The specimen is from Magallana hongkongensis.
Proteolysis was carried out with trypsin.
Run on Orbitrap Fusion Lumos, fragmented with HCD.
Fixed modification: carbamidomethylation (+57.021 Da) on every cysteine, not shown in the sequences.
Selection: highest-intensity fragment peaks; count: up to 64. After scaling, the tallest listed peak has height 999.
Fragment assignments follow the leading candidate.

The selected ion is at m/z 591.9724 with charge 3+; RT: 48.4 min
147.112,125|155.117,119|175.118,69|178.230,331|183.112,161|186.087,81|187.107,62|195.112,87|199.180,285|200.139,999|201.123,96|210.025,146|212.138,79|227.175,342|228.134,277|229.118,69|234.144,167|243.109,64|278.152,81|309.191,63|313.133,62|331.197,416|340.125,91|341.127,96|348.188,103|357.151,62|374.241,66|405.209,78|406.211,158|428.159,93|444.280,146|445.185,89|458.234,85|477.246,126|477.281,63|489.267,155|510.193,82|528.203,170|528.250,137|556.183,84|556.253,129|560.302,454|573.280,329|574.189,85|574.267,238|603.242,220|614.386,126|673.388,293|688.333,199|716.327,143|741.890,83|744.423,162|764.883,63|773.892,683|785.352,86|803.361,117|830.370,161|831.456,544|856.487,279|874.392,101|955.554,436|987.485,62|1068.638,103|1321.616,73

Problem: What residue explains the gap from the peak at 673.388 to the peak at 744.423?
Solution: That is a gap of 71.035, so it matches alanine (A) (residue mass 71.037).

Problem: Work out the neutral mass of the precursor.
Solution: 1772.895 Da, found by subtracting 1.00728 from the m/z and multiplying the difference by 3.

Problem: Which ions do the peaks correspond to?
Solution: 147.112 [y1], 374.241 [y3], 489.267 [y4], 560.302 [y5], 673.388 [y6], 744.423 [y7], 831.456 [y8], 1321.616 [y12], 773.892 [y14^2+], 228.134 [b2], 830.370 [b7], 741.890 [y14-CH4SO^2+], 200.139 [a2], 603.242 [int PKDM(+15.99)D], 716.327 [int PKDM(+15.99)DL]

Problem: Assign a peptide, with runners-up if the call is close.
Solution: NLPKDM(+15.99)DLSALADQVK 99%
Probably mixed in: ILVNQGILPSK, charge 2, m/z 591.36; its peaks: 227.175 [b2], 234.144 [y2], 331.197 [y3], 444.280 [y4], 614.386 [y6], 856.487 [y8], 955.554 [y9], 1068.638 [y10]